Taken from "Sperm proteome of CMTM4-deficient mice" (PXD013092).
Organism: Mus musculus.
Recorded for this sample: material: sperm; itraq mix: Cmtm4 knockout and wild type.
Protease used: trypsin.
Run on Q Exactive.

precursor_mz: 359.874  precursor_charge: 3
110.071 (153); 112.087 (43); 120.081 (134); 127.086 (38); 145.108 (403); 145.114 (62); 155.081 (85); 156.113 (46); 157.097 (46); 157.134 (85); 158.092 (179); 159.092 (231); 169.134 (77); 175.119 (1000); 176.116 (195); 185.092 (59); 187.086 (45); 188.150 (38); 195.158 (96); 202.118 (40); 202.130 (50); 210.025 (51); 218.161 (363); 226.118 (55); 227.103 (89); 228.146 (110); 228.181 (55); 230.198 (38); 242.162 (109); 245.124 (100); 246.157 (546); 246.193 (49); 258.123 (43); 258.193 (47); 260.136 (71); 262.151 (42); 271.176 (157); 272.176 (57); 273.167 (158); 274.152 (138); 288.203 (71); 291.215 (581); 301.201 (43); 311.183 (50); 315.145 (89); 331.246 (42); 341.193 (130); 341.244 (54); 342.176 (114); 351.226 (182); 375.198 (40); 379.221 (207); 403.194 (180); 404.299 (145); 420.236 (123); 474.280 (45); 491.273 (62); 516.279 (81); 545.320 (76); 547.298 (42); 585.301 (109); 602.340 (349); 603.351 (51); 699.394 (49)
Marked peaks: 175.119 y1, 288.203 y2, 474.280 y3, 545.320 y4, 273.167 y4++, 602.340 y5, 699.394 y6, 242.162 b1, 379.221 b2, 158.092 y1-NH3, 271.176 y2-NH3, 351.226 a2, 226.118 internal-PGA, 315.145 internal-GAW, 110.071 imm H, 112.087 imm R-NH3, 159.092 imm W, 145.108 intact tag
Proposed sequence: (itraq4)-PHPGAWLR
Conf.: 0.99
Other possibilities: n/a
Mods: an iTRAQ 4-plex tag on the N-terminus
Molecular formula: C48[13C]3H76N15[15N]O10
Calculated mass: 1076.6001 Da
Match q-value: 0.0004
Taxon: Mus musculus
Measured neutral mass: 1076.600 Da